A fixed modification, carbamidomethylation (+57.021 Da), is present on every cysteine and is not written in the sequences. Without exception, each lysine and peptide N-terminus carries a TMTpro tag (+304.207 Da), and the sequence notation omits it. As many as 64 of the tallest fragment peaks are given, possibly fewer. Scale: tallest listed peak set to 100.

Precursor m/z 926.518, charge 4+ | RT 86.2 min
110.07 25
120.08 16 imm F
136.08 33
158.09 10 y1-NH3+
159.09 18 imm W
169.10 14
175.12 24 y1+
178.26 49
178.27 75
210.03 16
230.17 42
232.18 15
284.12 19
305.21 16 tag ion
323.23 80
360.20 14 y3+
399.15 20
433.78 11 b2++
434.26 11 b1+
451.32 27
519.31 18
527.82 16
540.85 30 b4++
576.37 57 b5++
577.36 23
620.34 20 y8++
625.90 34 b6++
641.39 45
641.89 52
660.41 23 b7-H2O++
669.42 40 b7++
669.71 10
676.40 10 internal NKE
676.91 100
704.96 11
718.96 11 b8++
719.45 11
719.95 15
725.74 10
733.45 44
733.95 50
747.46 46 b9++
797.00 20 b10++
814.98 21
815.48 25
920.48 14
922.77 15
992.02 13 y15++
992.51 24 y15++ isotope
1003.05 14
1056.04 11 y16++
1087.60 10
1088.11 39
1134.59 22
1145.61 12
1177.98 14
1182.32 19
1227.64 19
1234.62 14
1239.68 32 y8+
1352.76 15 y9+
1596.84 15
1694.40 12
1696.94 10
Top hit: EKLTAVSVGVQGSGWGWLGFNKEQGR [99%]
Mods: only the fixed ones
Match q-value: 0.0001
Neutral mass: 3702.043 Da

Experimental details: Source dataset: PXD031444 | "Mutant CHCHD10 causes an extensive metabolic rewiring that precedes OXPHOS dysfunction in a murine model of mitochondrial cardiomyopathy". Sample organism: Mus musculus. Recorded for this sample: material: heart. The proteins were cleaved with trypsin. Instrument: Orbitrap Fusion Lumos; fragmentation: HCD.